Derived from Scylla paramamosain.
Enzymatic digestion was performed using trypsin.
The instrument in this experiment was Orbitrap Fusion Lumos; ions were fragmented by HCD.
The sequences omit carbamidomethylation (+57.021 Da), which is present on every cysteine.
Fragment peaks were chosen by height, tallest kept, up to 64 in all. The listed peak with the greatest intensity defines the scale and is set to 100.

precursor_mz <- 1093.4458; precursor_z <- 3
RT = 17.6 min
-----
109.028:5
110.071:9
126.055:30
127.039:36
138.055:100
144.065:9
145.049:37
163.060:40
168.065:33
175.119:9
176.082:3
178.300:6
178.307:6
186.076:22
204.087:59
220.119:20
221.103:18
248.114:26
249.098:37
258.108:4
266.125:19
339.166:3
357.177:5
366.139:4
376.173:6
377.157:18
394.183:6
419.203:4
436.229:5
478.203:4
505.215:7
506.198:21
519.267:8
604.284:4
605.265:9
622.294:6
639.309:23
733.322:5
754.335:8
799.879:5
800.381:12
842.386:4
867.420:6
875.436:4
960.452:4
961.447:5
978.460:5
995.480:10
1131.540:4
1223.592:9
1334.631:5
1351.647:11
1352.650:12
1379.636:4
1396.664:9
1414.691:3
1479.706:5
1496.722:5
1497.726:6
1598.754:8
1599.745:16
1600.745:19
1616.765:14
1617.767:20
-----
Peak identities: no assignments
Interpretation: unidentified